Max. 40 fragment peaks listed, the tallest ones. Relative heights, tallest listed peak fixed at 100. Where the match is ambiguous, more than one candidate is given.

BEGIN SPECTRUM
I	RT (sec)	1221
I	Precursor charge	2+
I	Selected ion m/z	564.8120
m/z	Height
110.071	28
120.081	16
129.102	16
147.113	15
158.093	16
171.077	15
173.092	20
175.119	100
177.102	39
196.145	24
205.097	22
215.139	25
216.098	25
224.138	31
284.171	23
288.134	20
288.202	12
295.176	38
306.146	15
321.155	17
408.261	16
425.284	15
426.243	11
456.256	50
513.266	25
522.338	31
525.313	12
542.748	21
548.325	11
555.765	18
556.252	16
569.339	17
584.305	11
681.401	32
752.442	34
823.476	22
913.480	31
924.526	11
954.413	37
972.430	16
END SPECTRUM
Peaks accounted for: 147.113 [y1 +K], 284.171 [y2 +H], 426.243 [y4 +AA], 525.313 [y5 +V], 681.401 [y7 +GV], 752.442 [y8 +A], 823.476 [y9 +A], 924.526 [y10 +T], 205.097 [b2 +GF], 306.146 [b3 +T], 129.102 [y1-H2O], 288.134 [b3-H2O], 177.102 [a2], 110.071 [imm. H], 120.081 [imm. F]
Sequences that fit:
1. GFTAAGVVAAHK [99%]
Modified residues: none
Elemental formula: C51H81N15O14
Monoisotopic mass: 1127.6087 Da
Precursor mass error: +0.6 ppm
Intensity explained: 33%
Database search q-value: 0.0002
Source protein: Pyrroline-5-carboxylate reductase 1, mitochondrial (PYCR1, Q58DT4)
Position in protein: 18-29
Taxon: Bos taurus
Precursor neutral mass: 1127.609 Da
Residues whose order the peaks leave open: G1-F2, G6-V7

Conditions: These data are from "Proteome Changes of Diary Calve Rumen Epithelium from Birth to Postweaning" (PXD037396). Sample organism: Bos taurus. The digesting enzyme was trypsin. Data were collected with HCD fragmentation on Q Exactive HF.